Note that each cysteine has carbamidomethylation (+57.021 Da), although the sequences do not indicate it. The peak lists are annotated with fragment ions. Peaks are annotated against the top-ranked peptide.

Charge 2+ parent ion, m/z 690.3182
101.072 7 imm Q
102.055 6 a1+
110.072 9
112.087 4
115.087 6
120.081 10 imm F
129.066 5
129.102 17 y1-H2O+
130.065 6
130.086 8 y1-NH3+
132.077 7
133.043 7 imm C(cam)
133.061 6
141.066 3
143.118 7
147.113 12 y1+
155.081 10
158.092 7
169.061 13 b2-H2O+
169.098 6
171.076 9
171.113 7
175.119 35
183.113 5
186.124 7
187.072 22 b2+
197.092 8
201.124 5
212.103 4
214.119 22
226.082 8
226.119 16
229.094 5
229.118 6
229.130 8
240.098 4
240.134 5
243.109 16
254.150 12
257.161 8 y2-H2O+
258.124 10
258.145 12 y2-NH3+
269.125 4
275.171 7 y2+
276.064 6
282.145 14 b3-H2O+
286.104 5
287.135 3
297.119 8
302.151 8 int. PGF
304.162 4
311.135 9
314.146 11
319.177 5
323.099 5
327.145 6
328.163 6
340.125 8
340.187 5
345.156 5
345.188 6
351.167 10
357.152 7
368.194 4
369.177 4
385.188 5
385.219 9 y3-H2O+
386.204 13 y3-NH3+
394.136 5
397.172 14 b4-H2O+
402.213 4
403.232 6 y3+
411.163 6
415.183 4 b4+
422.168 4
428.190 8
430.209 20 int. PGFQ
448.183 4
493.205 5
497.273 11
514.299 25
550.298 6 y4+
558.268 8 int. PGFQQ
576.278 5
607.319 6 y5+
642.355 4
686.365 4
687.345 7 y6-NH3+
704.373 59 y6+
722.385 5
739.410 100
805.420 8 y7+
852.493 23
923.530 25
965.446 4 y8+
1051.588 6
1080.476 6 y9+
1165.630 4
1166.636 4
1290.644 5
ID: EGLDCTPGFQQK
Est. probability: 0.99
Mods: only the fixed ones
Precursor error: +2.3 ppm
Share of listed intensity explained: 33%
Backbone bonds with an ion: 10 of 11
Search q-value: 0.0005
Taxon: Equus caballus
Measured neutral mass: 1378.622 Da
Residues the ladder does not order: E1-G2

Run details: Organism(s): Equus caballus. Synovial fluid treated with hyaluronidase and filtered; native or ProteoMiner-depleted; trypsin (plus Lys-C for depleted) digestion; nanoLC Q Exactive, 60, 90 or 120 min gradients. The sample: material: synovial fluid; extract: native (no depletion). The proteins were cleaved with trypsin. MS/MS acquired on Q Exactive.